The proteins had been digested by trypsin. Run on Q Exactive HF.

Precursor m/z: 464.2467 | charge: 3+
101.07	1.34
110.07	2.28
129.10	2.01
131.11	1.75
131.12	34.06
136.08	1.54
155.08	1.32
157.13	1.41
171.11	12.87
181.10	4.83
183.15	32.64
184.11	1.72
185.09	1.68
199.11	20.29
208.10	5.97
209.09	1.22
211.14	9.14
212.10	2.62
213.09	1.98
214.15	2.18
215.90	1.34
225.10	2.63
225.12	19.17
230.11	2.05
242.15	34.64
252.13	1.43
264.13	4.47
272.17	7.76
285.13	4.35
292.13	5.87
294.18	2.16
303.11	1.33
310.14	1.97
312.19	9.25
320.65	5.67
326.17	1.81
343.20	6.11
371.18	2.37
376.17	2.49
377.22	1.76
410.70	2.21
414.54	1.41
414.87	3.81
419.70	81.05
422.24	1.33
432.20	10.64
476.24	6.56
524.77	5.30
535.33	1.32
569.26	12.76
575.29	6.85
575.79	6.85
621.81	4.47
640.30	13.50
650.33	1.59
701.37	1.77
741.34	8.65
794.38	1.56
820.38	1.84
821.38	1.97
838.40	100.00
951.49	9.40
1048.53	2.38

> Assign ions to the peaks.
272.17 -> y2, 432.20 -> y3, 569.26 -> y4, 285.13 -> y4 2+, 640.30 -> y5, 320.65 -> y5 2+, 741.34 -> y6, 371.18 -> y6 2+, 838.40 -> y7, 419.70 -> y7 2+, 951.49 -> y8, 476.24 -> y8 2+, 1048.53 -> y9, 524.77 -> y9 2+, 575.29 -> y10 2+, 242.15 -> b2, 343.20 -> b3, 820.38 -> y7-H2O, 821.38 -> y7-NH3, 410.70 -> y7-H2O 2+, 225.12 -> b2-NH3, 326.17 -> b3-NH3, 422.24 -> b4-H2O, 535.33 -> b5-H2O, 214.15 -> a2, 171.11 -> internal TP-CO, 181.10 -> internal TP-H2O, 183.15 -> internal PI-CO, 199.11 -> internal TP, 211.14 -> internal PI, 212.10 -> internal QT-H2O, 230.11 -> internal QT, 294.18 -> internal TPI-H2O, 312.19 -> internal TPI, 101.07 -> imm. Q, 110.07 -> imm. H, 575.79 -> y10 2+ 13C

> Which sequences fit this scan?
LQTPIPTAHC(+57.02)PR
Certainty: very high, 99%
Alternative assignments: none close

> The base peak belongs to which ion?
The ion observed at m/z 838.40 is y7. It represents the last 7 residues (PTAHCPR), charge 1+.

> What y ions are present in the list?
y2, y3, y4, y5, y6, y7, y8, y9 and y10.